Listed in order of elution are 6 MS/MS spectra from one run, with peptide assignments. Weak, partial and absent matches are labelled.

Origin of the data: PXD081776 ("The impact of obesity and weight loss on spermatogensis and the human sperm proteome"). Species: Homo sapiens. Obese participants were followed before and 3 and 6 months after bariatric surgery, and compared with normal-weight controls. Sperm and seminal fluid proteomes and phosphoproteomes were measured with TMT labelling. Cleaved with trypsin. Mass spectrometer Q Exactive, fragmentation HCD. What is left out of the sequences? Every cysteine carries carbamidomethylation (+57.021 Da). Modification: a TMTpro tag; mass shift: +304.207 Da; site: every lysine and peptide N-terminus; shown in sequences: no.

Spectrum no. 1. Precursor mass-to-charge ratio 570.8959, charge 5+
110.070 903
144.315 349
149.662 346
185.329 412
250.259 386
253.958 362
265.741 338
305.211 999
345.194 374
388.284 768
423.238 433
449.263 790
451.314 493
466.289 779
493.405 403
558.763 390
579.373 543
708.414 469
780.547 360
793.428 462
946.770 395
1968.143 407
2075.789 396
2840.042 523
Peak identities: imm. H = 110.07 | cleaved tag = 305.21 | y4(2+) = 423.24 | b2 = 449.26 | y1 = 451.31 | y2 = 579.37 | y3 = 708.41
Best candidate: SGQS[+79.9663]ADSKQDLLSHEQK - likely; else SGQSADS[+79.9663]KQDLLSHEQK - unlikely; else SGQSADSKQDLLS[+79.9663]HEQK - unlikely
Species: Homo sapiens
Precursor neutral mass: 2849.443 Da

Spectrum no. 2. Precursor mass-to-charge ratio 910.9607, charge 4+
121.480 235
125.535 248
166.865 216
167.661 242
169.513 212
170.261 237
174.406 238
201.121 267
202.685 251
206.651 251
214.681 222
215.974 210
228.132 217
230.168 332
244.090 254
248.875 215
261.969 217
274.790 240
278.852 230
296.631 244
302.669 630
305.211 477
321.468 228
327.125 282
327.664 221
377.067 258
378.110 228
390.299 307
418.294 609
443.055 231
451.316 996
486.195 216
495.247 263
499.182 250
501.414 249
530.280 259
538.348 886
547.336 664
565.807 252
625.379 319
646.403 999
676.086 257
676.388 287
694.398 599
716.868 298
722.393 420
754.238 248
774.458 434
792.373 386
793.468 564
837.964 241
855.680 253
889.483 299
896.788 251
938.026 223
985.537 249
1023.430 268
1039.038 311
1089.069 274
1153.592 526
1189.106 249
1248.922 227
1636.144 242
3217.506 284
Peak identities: cleaved tag = 305.21 | a1 = 390.30 | b1 = 418.29 | y1 = 451.32 | y2 = 538.35 | b2 = 547.34 | y3 = 625.38 | b3 = 646.40 | y4-98 = 694.40 | b4 = 774.46 | y4 = 792.37 | y5-98 = 793.47 | b5 = 889.48 | b19(2+) = 1089.07
Best candidate: IEVQDTSGGTTALRPSASTQALSSSVS[+79.9663]SSK - likely
Precursor neutral mass: 3639.814 Da

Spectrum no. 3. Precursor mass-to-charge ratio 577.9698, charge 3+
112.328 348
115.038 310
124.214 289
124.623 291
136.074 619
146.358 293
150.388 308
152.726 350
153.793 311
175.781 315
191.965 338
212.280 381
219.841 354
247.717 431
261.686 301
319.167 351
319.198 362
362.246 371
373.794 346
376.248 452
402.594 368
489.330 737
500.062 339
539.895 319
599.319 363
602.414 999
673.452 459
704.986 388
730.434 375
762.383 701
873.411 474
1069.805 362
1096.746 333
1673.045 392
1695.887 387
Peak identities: imm. Y = 136.07 | b1 = 376.25 | b2 = 489.33 | y6-98 = 599.32 | b3 = 602.41 | b4 = 673.45 | y7-98 = 762.38
Best candidate: ALIAAQYS[+79.9663]GAQVR - probable
Calculated monoisotopic mass: 1730.9041 Da
Precursor error: -9.5 ppm
Backbone bonds with an ion: 4 of 12
Species: Homo sapiens
Precursor neutral mass: 1730.888 Da

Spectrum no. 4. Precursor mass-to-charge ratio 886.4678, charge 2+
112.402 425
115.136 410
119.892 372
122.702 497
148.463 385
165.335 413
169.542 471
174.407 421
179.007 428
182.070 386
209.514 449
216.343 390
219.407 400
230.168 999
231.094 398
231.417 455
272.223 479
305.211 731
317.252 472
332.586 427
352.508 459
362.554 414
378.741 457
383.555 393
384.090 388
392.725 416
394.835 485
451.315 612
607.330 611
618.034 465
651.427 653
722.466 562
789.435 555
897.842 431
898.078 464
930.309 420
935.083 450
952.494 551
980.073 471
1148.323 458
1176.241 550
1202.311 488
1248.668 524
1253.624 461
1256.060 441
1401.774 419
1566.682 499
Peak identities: y1 = 451.32 | b3 = 607.33 | y3 = 651.43 | y4 = 722.47 | b5-98 = 789.44 | b6-98 = 952.49
Best candidate: SQSLS[+79.9663]YASLK - probable
Calculated monoisotopic mass: 1770.9414 Da
Precursor error: -11.5 ppm
Backbone bonds with an ion: 4 of 9
Species: Homo sapiens
Precursor neutral mass: 1770.921 Da

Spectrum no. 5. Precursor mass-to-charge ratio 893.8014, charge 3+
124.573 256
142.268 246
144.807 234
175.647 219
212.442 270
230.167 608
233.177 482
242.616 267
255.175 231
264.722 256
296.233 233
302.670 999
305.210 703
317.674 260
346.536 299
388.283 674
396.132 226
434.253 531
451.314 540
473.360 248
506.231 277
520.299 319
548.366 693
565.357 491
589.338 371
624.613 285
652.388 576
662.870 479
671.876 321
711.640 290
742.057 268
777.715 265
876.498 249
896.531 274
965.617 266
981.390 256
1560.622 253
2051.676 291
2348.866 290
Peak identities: b1 = 434.25 | y1 = 451.31 | a3 = 520.30 | y2 = 565.36 | b6-98(2+) = 589.34 | y3 = 652.39 | b7-98(2+) = 662.87 | y5-18 = 876.50
Best candidate: EGGQKS[+79.9663]FLYSELSNK - likely; else EGGQKSFLYS[+79.9663]ELSNK - unlikely
Species: Homo sapiens
Precursor neutral mass: 2678.382 Da

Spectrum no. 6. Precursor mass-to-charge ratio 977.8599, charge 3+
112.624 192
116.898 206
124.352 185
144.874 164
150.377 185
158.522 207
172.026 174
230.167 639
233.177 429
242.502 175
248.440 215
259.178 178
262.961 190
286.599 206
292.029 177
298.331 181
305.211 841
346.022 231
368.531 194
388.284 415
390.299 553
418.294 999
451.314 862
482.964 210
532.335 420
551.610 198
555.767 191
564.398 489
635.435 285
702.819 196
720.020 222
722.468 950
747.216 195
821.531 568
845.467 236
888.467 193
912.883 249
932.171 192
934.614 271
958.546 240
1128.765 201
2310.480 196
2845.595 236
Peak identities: cleaved tag = 305.21 | a1 = 390.30 | b1 = 418.29 | y1 = 451.31 | b2 = 532.34 | y2 = 564.40 | y3 = 635.44 | y4 = 722.47 | y5 = 821.53 | b6-98 = 888.47 | y6 = 934.61
Best candidate: INAS[+79.9663]TDS[+79.9663]LAKDLIVSALK - possible; else INAST[+79.9663]DS[+79.9663]LAKDLIVSALK - unlikely
Species: Homo sapiens
Precursor neutral mass: 2930.558 Da